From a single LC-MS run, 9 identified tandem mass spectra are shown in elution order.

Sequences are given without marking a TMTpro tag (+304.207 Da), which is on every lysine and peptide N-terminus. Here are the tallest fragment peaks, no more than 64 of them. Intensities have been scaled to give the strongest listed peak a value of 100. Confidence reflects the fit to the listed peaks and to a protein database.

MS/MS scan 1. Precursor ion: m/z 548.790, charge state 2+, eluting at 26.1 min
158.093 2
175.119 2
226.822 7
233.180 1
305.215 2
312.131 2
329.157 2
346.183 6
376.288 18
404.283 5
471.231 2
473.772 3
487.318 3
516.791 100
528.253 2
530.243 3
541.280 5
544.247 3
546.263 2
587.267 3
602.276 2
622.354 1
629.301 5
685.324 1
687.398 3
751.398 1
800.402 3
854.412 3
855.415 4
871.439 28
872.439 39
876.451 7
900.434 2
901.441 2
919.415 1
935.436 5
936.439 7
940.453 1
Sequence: VM[Oxidation]AENGR
How sure: highly likely
Runners-up: n/a
Calculated monoisotopic mass: 1095.5667 Da | Share of listed intensity explained: 53% | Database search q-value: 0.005 | Observed mass: 1095.565 Da | Order not fixed by the main ion series: N5-G6
Annotated peaks: y1 at 175.119, y3 at 346.183, y5 at 546.263, b1 at 404.283, b3 at 622.354, b4 at 751.398, y1-NH3 at 158.093, y3-NH3 at 329.157, y5-H2O at 528.253, y6-CH4SO at 629.301, b2-CH4SO at 487.318, b4-CH4SO at 687.398, a1 at 376.288, precursor-CH4SO 2+ at 516.791, intact tag at 305.215

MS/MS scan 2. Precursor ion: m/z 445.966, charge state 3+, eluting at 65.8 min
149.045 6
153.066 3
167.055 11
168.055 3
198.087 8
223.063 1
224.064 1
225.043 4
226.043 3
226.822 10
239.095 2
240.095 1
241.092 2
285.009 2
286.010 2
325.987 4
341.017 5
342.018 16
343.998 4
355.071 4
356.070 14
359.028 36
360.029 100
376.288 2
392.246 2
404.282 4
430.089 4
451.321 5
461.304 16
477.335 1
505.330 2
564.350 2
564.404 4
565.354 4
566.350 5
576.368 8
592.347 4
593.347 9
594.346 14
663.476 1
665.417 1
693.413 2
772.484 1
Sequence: SIAPVLK
How sure: highly likely
Runners-up: n/a
Calculated monoisotopic mass: 1334.8783 Da | Share of listed intensity explained: 7% | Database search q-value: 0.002 | Observed mass: 1334.876 Da | Order not fixed by the main ion series: none
Annotated peaks: y1 at 451.321, y2 at 564.404, y3 at 663.476, b1 at 392.246, b2 at 505.330, b3 at 576.368, b5 at 772.484, a2 at 477.335

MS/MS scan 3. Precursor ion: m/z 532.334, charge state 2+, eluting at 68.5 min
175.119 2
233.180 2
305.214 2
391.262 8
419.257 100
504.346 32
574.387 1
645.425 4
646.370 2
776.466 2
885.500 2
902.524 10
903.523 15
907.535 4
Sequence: IGVAMLR
How sure: highly likely
Runners-up: n/a
Calculated monoisotopic mass: 1062.6544 Da | Share of listed intensity explained: 7% | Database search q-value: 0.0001 | Observed mass: 1062.653 Da | Order not fixed by the main ion series: G2-V3
Annotated peaks: y1 at 175.119, y6 at 646.370, b3 at 574.387, b4 at 645.425, b5 at 776.466, intact tag at 305.214

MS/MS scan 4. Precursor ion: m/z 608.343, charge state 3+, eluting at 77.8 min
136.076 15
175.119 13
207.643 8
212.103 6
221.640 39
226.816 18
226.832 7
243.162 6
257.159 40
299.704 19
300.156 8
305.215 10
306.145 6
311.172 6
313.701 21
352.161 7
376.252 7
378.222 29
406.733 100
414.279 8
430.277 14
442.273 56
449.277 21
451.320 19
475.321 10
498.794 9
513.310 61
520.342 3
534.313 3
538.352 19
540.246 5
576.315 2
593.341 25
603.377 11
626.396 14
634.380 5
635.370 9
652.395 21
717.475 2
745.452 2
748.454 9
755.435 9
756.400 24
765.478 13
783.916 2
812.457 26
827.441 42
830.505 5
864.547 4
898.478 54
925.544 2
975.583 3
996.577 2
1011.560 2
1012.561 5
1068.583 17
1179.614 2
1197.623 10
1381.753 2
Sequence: HALEGIAAYYAALR
How sure: almost certain
Runners-up: n/a
Calculated monoisotopic mass: 1822.0062 Da | Share of listed intensity explained: 73% | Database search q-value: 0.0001 | Observed mass: 1822.007 Da | Order not fixed by the main ion series: A11-L13
Annotated peaks: y1 at 175.119, y4 at 430.277, y5 at 593.341, y6 at 756.400, y7 at 827.441, y8 at 898.478, y9 at 1011.560, y10 at 1068.583, y11 at 1197.623, y13 at 1381.753, b1 at 442.273, b1 2+ at 221.640, b2 at 513.310, b2 2+ at 257.159, b3 at 626.396, b3 2+ at 313.701, b4 at 755.435, b4 2+ at 378.222, b5 at 812.457, b5 2+ at 406.733, b6 at 925.544, b7 at 996.577, b7 2+ at 498.794, b8 2+ at 534.313, y5-NH3 at 576.315, y11-H2O at 1179.614, a1 at 414.279, LEG internal at 300.156, AAY internal at 306.145, Imm-Y at 136.076, intact tag at 305.215

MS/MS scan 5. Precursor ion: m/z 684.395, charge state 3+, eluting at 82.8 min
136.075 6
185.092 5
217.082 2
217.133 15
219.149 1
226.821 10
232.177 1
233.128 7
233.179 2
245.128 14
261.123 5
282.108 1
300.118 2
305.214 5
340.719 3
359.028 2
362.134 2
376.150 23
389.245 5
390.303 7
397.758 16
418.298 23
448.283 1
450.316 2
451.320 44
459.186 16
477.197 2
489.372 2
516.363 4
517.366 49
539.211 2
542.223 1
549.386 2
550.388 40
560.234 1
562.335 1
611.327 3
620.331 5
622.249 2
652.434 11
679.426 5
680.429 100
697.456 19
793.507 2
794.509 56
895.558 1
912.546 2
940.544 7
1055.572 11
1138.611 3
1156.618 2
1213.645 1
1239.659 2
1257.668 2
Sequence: IVYPYDTTPFVK
How sure: almost certain
Runners-up: n/a
Calculated monoisotopic mass: 2050.1636 Da | Share of listed intensity explained: 87% | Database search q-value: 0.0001 | Observed mass: 2050.163 Da | Order not fixed by the main ion series: P4-Y5
Annotated peaks: y1 at 451.320, y2 at 550.388, y3 at 697.456, y4 at 794.509, y4 2+ at 397.758, y5 at 895.558, y5 2+ at 448.283, b1 at 418.298, b2 at 517.366, b3 at 680.429, b5 at 940.544, b6 at 1055.572, b7 at 1156.618, b8 at 1257.668, y3-NH3 2+ at 340.719, y4-NH3 2+ at 389.245, b7-H2O at 1138.611, b8-H2O at 1239.659, a1 at 390.303, a2 at 489.372, a3 at 652.434, a5 at 912.546, DT internal at 217.082, PF-CO internal at 217.133, YP-CO internal at 233.128, PF internal at 245.128, YP internal at 261.123, PYD internal at 376.150, PYDT internal at 477.197, YPYD internal at 539.211, Imm-Y at 136.075, intact tag at 305.214

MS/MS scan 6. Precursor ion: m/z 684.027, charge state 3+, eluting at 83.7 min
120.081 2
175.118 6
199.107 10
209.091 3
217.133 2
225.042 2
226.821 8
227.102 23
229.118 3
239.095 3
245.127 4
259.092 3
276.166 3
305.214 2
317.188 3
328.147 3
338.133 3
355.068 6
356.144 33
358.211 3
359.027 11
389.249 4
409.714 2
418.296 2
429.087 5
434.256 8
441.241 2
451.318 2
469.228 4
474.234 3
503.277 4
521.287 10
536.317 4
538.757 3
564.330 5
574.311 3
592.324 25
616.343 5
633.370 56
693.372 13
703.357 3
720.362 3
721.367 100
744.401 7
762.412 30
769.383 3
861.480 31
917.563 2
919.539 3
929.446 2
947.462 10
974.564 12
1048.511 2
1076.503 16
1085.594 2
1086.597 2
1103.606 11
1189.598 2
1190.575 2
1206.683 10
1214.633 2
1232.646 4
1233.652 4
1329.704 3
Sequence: ESAEPEELVEPFLTR
How sure: almost certain
Runners-up: n/a
Calculated monoisotopic mass: 2049.0591 Da | Share of listed intensity explained: 87% | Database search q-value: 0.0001 | Observed mass: 2049.059 Da | Order not fixed by the main ion series: none
Annotated peaks: y1 at 175.118, y2 at 276.166, y3 at 389.249, y4 at 536.317, y5 at 633.370, y5 2+ at 317.188, y6 at 762.412, y7 at 861.480, y8 at 974.564, y9 at 1103.606, y10 at 1232.646, y11 at 1329.704, b1 at 434.256, b2 at 521.287, b3 at 592.324, b4 at 721.367, b6 at 947.462, b7 at 1076.503, b8 at 1189.598, y5-NH3 at 616.343, y6-H2O at 744.401, y9-H2O at 1085.594, y10-H2O at 1214.633, b2-H2O at 503.277, b3-H2O at 574.311, b4-H2O at 703.357, b6-H2O at 929.446, a3 at 564.330, a4 at 693.372, a7 at 1048.511, EP-CO internal at 199.107, EP-H2O internal at 209.091, PF-CO internal at 217.133, EP internal at 227.102, VE internal at 229.118, PF internal at 245.127, EE internal at 259.092, EPE-H2O internal at 338.133, EPE internal at 356.144, PFL internal at 358.211, PEEL internal at 469.228, Imm-F at 120.081, intact tag at 305.214, y9-H2O isotope at 1086.597, y10 isotope at 1233.652

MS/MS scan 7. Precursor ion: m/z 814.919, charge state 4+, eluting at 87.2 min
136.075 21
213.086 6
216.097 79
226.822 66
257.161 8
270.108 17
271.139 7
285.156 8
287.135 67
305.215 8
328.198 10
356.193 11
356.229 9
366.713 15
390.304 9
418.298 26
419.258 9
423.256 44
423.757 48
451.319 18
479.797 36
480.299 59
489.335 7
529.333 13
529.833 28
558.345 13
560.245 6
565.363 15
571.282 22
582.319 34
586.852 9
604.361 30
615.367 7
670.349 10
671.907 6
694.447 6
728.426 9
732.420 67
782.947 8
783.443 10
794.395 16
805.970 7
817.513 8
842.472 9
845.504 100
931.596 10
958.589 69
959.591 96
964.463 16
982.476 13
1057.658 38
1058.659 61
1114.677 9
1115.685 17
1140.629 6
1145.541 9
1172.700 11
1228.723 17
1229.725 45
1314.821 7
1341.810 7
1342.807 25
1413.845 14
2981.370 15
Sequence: NYPDSTYLPNANYWLGQLNYNK
How sure: highly likely
Runners-up: n/a
Calculated monoisotopic mass: 3255.6486 Da | Share of listed intensity explained: 12% | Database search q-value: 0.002 | Observed mass: 3255.647 Da | Order not fixed by the main ion series: P3-D4, S5-T6, L8-L15, G16-L18
Annotated peaks: y1 at 451.319, y2 at 565.363, y3 at 728.426, y4 at 842.472, y7 at 1140.629, b1 at 419.258, b2 at 582.319, b4 at 794.395, b6 at 982.476, b7 at 1145.541, b6-H2O at 964.463, Imm-Y at 136.075, intact tag at 305.215

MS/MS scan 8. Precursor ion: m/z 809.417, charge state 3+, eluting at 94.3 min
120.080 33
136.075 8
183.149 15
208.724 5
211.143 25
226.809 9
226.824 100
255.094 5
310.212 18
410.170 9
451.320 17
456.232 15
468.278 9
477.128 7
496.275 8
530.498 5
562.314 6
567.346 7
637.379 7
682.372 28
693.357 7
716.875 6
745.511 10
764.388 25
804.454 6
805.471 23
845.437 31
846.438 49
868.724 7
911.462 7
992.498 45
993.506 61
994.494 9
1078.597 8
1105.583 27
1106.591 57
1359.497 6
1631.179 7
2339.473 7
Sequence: EGAMAFFDVFAMPADAK
How sure: highly likely
Runners-up: n/a
Calculated monoisotopic mass: 2425.2307 Da | Share of listed intensity explained: 17% | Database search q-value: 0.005 | Observed mass: 2425.229 Da | Order not fixed by the main ion series: E1-A3, F7-M12, P13-A14, D15-A16
Annotated peaks: y1 at 451.320, y3 at 637.379, y5 at 805.471, b3 at 562.314, b4 at 693.357, b5 at 764.388, b6 at 911.462, Imm-F at 120.080

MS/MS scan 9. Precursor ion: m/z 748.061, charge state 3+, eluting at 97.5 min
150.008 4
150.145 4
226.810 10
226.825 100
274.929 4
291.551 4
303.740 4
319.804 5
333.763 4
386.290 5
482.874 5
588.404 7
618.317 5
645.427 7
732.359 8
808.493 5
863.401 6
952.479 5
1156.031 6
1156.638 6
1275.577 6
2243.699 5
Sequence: LAVGYTLDELMNDITGGR
How sure: highly likely
Runners-up: n/a
Calculated monoisotopic mass: 2241.1636 Da | Share of listed intensity explained: 18% | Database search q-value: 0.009 | Observed mass: 2241.161 Da | Order not fixed by the main ion series: L1-V3, T6-L10, D13-R18
Annotated peaks: y6 at 618.317, y7 at 732.359, y8 at 863.401, b3 at 588.404, b4 at 645.427, b5 at 808.493

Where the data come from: Digestion protease: trypsin. Recorded on Orbitrap Fusion Lumos.